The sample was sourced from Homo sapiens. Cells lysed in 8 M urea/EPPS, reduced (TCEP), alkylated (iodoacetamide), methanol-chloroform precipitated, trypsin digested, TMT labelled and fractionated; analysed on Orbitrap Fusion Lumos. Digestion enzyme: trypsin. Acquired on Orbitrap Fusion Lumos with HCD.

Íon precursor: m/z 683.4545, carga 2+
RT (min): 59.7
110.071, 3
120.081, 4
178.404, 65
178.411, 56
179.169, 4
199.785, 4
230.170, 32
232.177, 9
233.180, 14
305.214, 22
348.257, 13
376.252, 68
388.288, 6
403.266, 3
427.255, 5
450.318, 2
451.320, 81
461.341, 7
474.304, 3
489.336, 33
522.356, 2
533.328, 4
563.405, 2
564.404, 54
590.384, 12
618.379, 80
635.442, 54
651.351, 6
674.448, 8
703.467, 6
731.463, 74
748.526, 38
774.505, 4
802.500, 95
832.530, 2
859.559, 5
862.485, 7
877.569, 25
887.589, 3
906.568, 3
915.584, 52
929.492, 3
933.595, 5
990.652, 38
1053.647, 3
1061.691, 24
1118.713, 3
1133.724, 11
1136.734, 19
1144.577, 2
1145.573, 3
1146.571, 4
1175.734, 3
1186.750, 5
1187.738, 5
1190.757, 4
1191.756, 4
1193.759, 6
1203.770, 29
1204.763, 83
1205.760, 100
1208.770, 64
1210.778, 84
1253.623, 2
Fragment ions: 305.214 -> tag ion; 348.257 -> a1+; 376.252 -> b1+; 427.255 -> internal-LELA; 451.320 -> y1+; 461.341 -> a2+; 489.336 -> b2+; 564.404 -> y2+; 590.384 -> a3+; 618.379 -> b3+; 635.442 -> y3+; 674.448 -> precursor-H2O++; 703.467 -> a4+; 731.463 -> b4+; 748.526 -> y4+; 774.505 -> a5+; 802.500 -> b5+; 859.559 -> y5-H2O+; 877.569 -> y5+; 887.589 -> a6+; 915.584 -> b6+; 990.652 -> y6+
Peptide: [TMTpro]-ALELALK[TMTpro] (confident, 99%)
Chemical formula: C51[13C]14H114N10[15N]4O16
Precursor error: +4.1 ppm
Explained intensity: 53%
Bond coverage: 6 of 6
Residues the ladder does not order: none